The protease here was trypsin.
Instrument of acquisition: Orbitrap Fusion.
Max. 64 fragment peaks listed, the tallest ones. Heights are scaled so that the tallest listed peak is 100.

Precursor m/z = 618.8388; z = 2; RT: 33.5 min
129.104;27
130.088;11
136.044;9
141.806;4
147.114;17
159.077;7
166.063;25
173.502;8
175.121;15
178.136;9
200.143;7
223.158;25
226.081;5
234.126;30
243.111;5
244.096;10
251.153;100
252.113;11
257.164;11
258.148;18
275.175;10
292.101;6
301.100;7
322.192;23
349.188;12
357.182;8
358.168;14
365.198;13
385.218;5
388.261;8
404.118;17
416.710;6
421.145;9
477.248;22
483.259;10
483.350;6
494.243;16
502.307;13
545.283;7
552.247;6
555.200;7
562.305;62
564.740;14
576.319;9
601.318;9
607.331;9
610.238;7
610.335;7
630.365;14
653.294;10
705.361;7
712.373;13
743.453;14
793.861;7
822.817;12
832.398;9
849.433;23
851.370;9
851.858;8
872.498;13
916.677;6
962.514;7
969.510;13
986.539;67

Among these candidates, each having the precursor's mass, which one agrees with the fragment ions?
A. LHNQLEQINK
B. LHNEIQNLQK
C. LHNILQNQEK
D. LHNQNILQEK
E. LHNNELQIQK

Selected: B, LHNEIQNLQK. Matched b and y ions: 7 for A, 15 for B, 6 for C, 6 for D and 10 for E.

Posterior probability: 99%
Peaks accounted for: 129.104 [y1-18] | 130.088 [y1-17] | 147.114 [y1] | 223.158 [a2] | 243.111 [int QN] | 244.096 [int NE] | 251.153 [b2] | 252.113 [int HN] | 257.164 [y2-18] | 258.148 [y2-17] | 275.175 [y2] | 357.182 [int NEI] | 365.198 [b3] | 388.261 [y3] | 416.710 [b7-17^2+] | 494.243 [b4] | 502.307 [y4] | 562.305 [y9^2+] | 607.331 [b5] | 610.335 [precursor-17^2+] | 630.365 [y5] | 743.453 [y6] | 832.398 [b7-17] | 849.433 [b7] | 872.498 [y7] | 962.514 [b8] | 969.510 [y8-17] | 986.539 [y8]